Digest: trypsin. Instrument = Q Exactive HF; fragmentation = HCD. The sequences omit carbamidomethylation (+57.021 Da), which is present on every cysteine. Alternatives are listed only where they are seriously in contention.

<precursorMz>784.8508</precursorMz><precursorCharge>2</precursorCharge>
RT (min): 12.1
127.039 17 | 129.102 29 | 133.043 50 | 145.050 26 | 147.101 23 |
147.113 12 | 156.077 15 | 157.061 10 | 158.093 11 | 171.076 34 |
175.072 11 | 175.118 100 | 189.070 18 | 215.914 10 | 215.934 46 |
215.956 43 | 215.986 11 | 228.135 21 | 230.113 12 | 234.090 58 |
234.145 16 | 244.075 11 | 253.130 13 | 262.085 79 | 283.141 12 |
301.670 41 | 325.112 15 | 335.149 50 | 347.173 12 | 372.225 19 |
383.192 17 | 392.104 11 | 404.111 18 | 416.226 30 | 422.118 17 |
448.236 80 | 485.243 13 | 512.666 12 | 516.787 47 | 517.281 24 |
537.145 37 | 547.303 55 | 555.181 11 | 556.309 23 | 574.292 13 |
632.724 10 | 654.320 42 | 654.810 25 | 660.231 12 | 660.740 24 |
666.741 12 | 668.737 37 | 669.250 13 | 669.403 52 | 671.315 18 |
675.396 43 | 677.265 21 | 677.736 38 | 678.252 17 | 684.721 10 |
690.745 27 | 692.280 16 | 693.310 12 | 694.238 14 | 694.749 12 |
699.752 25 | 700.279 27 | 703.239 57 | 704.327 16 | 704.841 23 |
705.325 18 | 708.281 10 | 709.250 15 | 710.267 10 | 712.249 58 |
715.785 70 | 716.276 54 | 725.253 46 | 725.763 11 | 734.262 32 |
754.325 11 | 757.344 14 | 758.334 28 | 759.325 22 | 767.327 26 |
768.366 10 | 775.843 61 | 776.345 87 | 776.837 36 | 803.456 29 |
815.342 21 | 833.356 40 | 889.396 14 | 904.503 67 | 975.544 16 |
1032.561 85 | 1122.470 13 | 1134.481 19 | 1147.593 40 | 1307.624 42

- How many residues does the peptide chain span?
  13 amino acid residues.

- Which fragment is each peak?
  133.04 a_1; 158.09 y_1-17; 175.12 y_1; 230.11 internal-TQ; 234.09 a_2; 244.08 b_2-18; 262.09 b_2; 335.15 y_2; 404.11 b_3-18; 422.12 b_3; 448.24 y_3; 516.79 y_9(2+); 537.15 b_4; 547.30 y_4; 574.29 y_10(2+); 654.32 y_11(2+); 675.40 y_5; 704.84 y_12(2+); 775.84 parent-18(2+); 776.35 parent-17(2+); 803.46 y_6; 904.50 y_7; 975.54 y_8; 1032.56 y_9; 1147.59 y_10; 1307.62 y_11

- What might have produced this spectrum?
  CTCDGATQKVICR (prob. 99%)

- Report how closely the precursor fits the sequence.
  The mass error is -2.2 ppm, as the calculated m/z is 784.8525.

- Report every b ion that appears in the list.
  b2, b3 and b4.

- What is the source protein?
  Mucin-2 (Fcgbpl1, E9PVG8), residues 408 to 420.